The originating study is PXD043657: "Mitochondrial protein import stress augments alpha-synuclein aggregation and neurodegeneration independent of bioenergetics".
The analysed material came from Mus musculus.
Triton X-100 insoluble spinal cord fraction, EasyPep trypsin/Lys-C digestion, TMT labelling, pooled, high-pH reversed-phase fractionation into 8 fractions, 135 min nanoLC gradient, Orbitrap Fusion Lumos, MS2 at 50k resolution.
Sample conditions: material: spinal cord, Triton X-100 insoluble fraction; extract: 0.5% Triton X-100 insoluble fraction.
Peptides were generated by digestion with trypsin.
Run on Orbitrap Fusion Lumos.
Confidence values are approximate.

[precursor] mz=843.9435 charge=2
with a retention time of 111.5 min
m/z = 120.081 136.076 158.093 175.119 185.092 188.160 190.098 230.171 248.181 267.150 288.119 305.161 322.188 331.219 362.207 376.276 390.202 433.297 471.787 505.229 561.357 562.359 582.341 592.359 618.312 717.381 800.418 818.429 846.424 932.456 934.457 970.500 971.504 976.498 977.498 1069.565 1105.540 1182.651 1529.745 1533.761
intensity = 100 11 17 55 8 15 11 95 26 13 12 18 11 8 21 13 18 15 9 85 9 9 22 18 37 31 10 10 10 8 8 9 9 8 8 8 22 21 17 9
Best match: [TMT6plex]-C[Carbamidomethyl]DLVTTGELFFR
Confidence in the match: confident, 99%
Calculated monoisotopic mass: 1685.8650 Da; Backbone bonds with an ion: 9 of 11; Organism: Mus musculus; Neutral mass: 1685.872 Da
What each peak is:
  175.12 y1
  322.19 y2
  582.34 y4
  970.50 y8
  1069.57 y9
  1182.65 y10
  390.20 b1
  505.23 b2
  618.31 b3
  717.38 b4
  818.43 b5
  976.50 b7
  1105.54 b8
  158.09 y1-NH3
  305.16 y2-NH3
  800.42 b5-H2O
  362.21 a1
  288.12 internal-TGE
  120.08 imm. F
  230.17 cleaved tag
  971.50 y8 isotope
  977.50 b7 isotope